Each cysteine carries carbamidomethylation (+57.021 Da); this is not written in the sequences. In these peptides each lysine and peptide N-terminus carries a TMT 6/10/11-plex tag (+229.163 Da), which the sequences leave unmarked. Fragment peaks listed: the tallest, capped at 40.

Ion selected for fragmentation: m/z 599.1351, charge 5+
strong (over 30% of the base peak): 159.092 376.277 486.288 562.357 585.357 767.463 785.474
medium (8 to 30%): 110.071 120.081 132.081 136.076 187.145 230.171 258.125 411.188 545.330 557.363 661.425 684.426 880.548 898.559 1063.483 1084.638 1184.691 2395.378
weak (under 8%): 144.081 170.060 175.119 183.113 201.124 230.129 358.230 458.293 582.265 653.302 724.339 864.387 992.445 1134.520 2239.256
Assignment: AGQVVTIWAAGAGATHSPPTDLVWK
Est. probability: 90%
PTMs: only the fixed ones
Molecular formula: C132[13C]8H217N33[15N]2O37
Calculated monoisotopic mass: 2990.6384 Da
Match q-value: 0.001
Protein: Prelamin-A/C (LMNA, P02545)
Neutral mass: 2990.639 Da
Interpreted peaks:
| m/z | ion |
|---|---|
| 376.277 | y1 |
| 562.357 | y2 |
| 661.425 | y3 |
| 1184.691 | y8 |
| 358.230 | b2 |
| 486.288 | b3 |
| 585.357 | b4 |
| 684.426 | b5 |
| 785.474 | b6 |
| 898.559 | b7 |
| 1084.638 | b8 |
| 545.330 | y2-NH3 |
| 767.463 | b6-H2O |
| 880.548 | b7-H2O |
| 458.293 | a3 |
| 557.363 | a4 |
| 183.113 | int VT-H2O |
| 201.124 | int VT |
| 230.129 | int WA-CO |
| 258.125 | int WA |
| 411.188 | int PPTD |
| 110.071 | H immonium |
| 159.092 | W immonium |
| 230.171 | tag ion |

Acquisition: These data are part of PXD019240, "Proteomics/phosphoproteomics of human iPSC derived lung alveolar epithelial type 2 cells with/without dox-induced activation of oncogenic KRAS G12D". Derived from Homo sapiens. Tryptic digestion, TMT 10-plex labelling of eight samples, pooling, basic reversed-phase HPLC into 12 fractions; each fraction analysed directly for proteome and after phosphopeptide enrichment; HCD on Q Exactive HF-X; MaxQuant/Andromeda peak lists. Experimental condition: strain: iPSC line with NKX2-1 GFP and SFTPC tdTomato reporters; material: iPSC-derived alveolar epithelial type 2 cells; genotype: doxycycline-inducible KRAS G12D in AAVS1; extract: whole proteome; tmt mix: doxycycline vs vehicle. Proteins were subjected to digestion with trypsin. The instrument was Q Exactive HF-X. Fragments with a clear isotope pattern were recalculated as singly charged ions.